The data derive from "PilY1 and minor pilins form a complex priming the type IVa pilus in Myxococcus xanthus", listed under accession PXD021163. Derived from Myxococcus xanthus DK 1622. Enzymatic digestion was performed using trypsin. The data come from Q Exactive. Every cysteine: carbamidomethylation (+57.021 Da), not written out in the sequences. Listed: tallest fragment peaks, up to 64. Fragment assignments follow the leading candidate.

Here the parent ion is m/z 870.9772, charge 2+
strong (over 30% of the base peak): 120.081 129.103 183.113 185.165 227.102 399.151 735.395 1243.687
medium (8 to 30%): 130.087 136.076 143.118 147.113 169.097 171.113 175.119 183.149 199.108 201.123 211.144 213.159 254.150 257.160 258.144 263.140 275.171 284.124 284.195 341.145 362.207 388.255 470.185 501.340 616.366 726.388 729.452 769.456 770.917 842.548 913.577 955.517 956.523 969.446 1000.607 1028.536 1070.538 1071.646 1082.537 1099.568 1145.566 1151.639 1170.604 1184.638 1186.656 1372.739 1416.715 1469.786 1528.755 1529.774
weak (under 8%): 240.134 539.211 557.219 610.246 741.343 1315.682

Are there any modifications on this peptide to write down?
None to report.

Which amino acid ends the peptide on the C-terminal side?
Lysine (K)

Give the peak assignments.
[(147.113, "y_1 +K"), (275.171, "y_2 +Q"), (388.255, "y_3 +I"), (501.340, "y_4 +L"), (616.366, "y_5 +D"), (729.452, "y_6 +L"), (842.548, "y_7 +L"), (913.577, "y_8 +A"), (1000.607, "y_9 +S"), (1071.646, "y_10 +A"), (1186.656, "y_11 +D"), (1243.687, "y_12 +G"), (1372.739, "y_13 +E"), (1469.786, "y_14 +P"), (735.395, "y_14²⁺"), (770.917, "y_15²⁺ +A"), (201.123, "b_2 +IS"), (741.343, "b_8"), (129.103, "y_1-H2O"), (130.087, "y_1-NH3"), (257.160, "y_2-H2O"), (258.144, "y_2-NH3"), (726.388, "y_14-H2O²⁺"), (183.113, "b_2-H2O"), (254.150, "b_3-H2O"), (169.097, "int(AP)"), (199.108, "int(PE-CO)"), (227.102, "int(PE)"), (284.124, "int(PEG)"), (399.151, "int(PEGD)"), (557.219, "int(PEGDAS)")]

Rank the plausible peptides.
ISAPEGDASALLDLIQK
Confidence: very likely, 90%
Other contenders: none found

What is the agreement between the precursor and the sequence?
Using the theoretical m/z of 870.9725, one obtains an error of +5.3 ppm.